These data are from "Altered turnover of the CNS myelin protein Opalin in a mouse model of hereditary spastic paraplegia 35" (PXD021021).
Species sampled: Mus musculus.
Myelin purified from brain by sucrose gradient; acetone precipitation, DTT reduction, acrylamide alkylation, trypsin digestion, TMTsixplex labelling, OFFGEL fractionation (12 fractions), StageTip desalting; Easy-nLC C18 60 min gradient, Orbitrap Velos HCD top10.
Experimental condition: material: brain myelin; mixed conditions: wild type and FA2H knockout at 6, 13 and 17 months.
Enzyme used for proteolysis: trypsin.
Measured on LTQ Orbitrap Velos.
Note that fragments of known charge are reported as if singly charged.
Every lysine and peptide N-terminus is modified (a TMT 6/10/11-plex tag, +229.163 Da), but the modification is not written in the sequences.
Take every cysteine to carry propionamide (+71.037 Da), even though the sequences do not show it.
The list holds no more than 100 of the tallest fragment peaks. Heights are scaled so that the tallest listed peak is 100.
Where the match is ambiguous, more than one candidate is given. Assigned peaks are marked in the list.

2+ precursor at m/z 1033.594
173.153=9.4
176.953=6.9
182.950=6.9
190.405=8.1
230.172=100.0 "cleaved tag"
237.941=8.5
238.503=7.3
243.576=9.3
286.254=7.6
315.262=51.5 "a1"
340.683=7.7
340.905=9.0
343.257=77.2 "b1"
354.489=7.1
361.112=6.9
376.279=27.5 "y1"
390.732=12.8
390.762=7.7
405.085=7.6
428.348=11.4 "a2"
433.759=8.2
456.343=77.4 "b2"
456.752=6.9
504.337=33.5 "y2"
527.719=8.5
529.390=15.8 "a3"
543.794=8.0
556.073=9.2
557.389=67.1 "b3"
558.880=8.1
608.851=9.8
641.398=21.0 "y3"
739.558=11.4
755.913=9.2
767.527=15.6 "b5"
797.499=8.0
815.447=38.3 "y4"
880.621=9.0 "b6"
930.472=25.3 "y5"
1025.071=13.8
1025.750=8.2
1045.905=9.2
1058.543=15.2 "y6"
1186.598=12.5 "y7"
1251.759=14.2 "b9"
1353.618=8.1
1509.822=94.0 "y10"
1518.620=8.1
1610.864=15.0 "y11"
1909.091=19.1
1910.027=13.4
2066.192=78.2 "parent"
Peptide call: ILTPLLQQDCHQK, 99%
Formula: C86[13C]8H158N22[15N]2O25S
Monoisotopic mass: 2065.1760 Da
Explained intensity: 73%
Bonds covered: 11 of 12
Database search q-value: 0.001
Source protein: CD81 antigen (Cd81, P35762)
Protein positions: 181-193
Order not shown by the fragments: P4-L5